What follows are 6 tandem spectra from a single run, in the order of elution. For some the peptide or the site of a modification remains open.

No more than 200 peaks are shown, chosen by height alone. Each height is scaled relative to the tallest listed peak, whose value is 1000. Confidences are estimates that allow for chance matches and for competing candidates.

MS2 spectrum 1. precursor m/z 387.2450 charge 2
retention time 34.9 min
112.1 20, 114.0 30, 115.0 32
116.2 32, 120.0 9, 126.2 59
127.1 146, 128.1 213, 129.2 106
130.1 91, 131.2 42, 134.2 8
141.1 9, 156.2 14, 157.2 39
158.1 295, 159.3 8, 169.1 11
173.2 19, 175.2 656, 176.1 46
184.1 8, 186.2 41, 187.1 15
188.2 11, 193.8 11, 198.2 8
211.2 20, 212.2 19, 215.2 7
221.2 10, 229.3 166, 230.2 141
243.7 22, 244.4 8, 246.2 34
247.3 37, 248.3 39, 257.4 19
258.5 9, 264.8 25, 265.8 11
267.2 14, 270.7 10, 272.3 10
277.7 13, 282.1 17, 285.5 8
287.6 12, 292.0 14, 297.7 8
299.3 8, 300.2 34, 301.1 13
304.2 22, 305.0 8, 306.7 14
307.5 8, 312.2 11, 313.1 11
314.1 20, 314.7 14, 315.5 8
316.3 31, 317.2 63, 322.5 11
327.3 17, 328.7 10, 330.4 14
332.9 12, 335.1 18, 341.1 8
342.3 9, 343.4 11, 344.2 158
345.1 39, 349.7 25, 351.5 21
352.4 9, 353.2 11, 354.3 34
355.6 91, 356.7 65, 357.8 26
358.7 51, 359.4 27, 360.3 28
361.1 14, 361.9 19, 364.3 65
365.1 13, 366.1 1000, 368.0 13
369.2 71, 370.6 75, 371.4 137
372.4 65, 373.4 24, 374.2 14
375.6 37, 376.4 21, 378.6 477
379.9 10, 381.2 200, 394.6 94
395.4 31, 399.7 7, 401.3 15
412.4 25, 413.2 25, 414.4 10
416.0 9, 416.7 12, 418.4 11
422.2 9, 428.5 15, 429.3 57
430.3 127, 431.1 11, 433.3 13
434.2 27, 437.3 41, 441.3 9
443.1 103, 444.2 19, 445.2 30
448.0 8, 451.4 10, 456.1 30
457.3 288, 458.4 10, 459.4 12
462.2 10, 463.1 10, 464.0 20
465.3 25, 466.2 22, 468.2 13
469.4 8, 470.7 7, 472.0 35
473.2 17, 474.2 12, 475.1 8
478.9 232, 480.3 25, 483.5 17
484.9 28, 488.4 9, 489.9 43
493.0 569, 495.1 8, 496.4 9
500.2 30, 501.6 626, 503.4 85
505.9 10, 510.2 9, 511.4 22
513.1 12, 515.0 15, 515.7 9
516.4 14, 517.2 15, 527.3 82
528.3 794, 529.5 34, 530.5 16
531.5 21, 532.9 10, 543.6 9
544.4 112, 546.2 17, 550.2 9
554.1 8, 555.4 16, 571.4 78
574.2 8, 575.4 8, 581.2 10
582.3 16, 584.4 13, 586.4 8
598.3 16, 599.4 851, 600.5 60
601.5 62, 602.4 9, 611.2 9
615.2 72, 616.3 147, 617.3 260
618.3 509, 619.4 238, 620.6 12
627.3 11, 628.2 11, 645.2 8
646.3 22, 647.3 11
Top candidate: unassigned
Measured neutral mass: 772.475 Da

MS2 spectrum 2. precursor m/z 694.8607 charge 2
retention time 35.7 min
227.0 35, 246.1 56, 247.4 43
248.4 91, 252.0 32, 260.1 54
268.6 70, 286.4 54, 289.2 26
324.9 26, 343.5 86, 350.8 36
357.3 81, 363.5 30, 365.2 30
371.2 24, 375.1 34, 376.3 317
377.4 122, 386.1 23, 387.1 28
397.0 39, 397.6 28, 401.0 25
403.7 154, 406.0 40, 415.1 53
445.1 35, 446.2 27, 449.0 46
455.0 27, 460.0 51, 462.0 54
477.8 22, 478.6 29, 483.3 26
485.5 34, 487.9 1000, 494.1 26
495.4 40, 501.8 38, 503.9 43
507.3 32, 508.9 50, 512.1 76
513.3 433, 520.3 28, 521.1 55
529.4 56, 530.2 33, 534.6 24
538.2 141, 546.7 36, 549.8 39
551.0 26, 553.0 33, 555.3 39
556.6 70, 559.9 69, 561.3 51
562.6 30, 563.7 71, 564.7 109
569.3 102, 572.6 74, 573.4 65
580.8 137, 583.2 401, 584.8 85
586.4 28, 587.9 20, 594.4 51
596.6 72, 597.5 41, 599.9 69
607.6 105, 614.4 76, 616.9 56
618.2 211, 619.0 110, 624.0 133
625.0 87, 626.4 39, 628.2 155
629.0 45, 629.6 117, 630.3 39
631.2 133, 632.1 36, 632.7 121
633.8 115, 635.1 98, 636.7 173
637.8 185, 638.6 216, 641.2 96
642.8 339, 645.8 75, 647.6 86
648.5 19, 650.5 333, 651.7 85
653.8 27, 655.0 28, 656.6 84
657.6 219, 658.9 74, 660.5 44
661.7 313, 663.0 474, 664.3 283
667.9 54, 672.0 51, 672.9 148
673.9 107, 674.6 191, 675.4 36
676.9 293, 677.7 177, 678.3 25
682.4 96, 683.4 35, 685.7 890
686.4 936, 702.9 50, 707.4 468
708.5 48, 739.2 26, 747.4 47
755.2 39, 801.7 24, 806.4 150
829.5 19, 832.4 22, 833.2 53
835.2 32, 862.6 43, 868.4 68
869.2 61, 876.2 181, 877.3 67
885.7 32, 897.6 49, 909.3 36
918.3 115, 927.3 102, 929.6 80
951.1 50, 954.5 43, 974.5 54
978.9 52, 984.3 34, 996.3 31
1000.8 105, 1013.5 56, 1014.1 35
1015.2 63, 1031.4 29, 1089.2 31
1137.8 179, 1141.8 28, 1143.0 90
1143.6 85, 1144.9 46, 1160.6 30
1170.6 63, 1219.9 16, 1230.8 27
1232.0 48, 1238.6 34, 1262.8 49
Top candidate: no peptide assigned
Measured neutral mass: 1387.707 Da

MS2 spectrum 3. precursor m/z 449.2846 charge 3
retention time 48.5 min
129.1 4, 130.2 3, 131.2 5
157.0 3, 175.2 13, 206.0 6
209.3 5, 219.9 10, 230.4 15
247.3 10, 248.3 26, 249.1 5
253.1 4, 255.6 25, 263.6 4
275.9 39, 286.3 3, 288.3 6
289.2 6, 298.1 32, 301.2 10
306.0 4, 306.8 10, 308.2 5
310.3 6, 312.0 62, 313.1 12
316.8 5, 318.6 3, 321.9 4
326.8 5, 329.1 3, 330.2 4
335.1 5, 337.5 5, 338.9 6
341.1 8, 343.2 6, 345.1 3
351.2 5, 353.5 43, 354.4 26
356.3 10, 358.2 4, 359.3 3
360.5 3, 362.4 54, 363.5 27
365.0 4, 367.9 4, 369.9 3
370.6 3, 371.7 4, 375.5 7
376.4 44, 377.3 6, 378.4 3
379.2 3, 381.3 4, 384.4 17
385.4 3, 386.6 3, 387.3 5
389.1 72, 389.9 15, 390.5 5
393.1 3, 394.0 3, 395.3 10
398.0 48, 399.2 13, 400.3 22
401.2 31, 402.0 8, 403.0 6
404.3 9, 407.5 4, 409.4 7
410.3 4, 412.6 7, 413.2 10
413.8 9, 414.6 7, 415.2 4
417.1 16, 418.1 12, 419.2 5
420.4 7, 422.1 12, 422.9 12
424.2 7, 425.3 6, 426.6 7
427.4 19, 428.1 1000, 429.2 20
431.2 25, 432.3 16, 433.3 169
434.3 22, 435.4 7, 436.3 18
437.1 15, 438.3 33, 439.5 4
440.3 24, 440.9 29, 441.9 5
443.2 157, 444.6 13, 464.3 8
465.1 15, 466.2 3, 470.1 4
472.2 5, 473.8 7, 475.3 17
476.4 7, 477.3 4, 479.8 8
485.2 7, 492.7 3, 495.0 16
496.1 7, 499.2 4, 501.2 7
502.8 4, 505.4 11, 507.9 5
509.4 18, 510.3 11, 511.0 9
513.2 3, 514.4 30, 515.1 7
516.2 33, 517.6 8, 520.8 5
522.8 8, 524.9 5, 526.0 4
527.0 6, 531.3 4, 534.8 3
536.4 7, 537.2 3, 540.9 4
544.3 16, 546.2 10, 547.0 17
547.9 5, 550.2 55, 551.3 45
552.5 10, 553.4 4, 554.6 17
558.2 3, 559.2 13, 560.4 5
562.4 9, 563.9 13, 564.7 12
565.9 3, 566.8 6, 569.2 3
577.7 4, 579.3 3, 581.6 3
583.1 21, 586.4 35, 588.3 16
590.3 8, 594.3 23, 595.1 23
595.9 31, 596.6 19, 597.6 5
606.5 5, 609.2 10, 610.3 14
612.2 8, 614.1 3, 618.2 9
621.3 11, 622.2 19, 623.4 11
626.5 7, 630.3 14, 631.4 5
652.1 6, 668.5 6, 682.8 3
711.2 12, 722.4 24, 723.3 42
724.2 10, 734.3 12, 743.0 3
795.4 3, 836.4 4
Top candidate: unknown
Measured neutral mass: 1344.832 Da

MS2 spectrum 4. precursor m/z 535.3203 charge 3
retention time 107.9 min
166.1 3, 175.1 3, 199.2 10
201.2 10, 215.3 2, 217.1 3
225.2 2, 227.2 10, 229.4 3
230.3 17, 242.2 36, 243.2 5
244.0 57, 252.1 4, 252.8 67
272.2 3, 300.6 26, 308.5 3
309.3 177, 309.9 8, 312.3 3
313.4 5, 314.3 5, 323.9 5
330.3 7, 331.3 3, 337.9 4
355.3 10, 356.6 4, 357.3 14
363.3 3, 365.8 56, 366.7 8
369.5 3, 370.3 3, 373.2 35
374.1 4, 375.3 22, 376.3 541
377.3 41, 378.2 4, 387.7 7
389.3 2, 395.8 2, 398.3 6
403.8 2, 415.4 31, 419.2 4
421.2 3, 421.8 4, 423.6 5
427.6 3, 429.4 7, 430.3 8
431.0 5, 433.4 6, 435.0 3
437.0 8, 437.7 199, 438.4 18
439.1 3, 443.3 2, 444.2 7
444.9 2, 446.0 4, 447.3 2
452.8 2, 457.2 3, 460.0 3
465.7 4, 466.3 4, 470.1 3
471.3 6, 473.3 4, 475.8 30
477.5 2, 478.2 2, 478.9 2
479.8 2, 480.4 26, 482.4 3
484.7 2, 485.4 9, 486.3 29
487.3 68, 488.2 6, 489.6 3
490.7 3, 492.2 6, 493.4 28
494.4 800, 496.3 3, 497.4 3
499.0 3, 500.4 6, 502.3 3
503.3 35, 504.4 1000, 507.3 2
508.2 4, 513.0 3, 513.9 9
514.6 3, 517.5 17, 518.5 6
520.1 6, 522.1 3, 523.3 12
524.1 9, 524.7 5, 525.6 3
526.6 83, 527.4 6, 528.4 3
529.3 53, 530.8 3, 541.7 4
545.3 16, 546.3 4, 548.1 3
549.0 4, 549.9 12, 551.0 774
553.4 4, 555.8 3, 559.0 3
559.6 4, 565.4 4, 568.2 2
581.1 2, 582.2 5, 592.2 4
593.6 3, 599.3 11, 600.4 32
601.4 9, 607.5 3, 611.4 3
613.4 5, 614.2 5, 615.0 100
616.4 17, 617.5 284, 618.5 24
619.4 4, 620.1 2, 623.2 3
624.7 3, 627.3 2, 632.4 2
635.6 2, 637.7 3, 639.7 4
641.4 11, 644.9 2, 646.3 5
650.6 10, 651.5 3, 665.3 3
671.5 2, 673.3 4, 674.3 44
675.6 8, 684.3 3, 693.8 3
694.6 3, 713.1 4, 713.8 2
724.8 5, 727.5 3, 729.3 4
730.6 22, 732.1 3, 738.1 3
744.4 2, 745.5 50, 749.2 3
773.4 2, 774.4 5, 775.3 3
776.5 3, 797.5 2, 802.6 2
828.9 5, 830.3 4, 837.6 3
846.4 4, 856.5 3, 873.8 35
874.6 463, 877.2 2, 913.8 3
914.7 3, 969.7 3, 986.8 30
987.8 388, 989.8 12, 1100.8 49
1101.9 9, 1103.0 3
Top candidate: none found
Measured neutral mass: 1602.939 Da

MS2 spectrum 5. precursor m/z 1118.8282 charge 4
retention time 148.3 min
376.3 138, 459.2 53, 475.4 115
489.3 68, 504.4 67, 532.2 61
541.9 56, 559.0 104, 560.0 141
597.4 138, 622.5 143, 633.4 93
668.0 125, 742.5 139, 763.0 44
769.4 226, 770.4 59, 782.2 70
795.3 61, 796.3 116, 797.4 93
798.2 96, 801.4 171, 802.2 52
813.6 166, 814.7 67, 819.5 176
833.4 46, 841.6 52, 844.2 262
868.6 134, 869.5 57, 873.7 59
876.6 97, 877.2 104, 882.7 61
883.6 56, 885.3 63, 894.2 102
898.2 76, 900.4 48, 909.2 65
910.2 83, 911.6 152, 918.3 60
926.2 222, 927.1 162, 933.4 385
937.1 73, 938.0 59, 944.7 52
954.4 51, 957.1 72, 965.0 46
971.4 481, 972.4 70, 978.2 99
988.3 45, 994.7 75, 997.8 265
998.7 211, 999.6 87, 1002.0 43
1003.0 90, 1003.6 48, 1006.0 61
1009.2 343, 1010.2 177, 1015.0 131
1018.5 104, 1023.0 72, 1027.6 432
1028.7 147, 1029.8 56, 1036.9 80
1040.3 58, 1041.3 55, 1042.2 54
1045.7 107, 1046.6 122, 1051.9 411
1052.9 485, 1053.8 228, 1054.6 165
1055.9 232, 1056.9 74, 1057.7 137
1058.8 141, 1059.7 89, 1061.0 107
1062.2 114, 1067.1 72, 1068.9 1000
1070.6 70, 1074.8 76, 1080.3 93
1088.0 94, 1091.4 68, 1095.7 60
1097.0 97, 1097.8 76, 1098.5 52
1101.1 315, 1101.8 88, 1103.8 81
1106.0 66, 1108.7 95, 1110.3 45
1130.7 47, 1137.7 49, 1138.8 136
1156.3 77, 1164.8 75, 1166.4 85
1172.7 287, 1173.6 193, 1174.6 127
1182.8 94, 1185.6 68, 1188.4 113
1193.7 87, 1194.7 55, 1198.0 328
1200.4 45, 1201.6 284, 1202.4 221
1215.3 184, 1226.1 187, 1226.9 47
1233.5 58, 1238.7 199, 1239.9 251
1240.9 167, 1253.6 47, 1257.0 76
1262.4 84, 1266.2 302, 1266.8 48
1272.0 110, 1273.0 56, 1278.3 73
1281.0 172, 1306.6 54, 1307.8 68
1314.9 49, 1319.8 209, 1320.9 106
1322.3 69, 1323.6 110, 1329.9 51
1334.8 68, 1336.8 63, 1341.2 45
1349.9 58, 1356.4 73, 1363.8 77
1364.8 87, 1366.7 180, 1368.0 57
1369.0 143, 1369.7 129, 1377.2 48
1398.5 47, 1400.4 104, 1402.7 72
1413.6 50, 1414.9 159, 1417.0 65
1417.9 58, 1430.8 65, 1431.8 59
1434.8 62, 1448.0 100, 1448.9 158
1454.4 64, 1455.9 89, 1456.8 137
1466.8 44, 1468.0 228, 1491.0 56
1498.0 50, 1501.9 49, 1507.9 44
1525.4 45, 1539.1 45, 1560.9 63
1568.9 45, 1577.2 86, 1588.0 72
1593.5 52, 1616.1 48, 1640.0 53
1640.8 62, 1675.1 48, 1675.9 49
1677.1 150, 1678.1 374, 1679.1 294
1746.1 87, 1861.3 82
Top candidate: no peptide assigned
Measured neutral mass: 4471.284 Da

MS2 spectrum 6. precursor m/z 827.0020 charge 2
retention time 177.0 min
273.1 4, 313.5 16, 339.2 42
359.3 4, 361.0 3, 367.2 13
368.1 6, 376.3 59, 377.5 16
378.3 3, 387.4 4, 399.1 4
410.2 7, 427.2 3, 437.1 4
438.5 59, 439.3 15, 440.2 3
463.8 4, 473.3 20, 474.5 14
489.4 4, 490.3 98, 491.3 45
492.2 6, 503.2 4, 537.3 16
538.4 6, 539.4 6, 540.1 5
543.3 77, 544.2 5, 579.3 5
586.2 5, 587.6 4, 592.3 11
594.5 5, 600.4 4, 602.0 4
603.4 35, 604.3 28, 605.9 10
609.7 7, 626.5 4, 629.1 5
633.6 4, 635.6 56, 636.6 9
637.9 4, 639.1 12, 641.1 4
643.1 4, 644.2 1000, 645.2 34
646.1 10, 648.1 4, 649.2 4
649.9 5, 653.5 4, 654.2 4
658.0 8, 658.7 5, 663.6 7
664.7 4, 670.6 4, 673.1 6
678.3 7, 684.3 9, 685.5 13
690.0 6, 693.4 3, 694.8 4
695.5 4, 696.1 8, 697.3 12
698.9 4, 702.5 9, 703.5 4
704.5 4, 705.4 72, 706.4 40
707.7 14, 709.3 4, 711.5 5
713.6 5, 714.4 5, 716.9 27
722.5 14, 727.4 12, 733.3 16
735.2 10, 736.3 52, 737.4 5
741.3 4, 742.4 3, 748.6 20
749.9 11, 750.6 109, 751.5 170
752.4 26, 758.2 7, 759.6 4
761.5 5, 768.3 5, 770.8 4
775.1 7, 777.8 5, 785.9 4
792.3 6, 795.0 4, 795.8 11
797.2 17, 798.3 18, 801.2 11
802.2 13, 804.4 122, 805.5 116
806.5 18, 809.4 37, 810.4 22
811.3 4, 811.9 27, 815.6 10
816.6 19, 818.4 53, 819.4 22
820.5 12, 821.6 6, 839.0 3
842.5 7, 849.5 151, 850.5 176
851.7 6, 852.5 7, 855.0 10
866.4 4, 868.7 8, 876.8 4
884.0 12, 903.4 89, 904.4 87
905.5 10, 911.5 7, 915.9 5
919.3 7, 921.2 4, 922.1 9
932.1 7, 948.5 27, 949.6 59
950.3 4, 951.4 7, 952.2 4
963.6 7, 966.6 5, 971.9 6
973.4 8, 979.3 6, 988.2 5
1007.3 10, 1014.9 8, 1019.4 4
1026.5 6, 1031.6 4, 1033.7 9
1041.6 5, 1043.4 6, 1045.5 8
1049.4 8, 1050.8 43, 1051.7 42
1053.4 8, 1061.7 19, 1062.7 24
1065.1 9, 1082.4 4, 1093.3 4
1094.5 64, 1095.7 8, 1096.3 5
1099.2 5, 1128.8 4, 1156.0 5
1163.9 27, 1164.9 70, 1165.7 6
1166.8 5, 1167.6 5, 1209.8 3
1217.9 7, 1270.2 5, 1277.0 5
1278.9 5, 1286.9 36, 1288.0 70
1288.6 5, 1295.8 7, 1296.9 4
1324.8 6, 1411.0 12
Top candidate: no peptide assigned
Measured neutral mass: 1651.989 Da

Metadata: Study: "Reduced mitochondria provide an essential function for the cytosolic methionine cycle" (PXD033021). Taxon: Paratrimastix pyriformis. The sample: material: cells; tmt channels: differential centrifugation subcellular fractions (LOPIT). Proteolysis was carried out with trypsin. Mass spectrometer: Orbitrap Fusion. Fragmentation method: CID. Fragment m/z values are accurate only to about 0.5.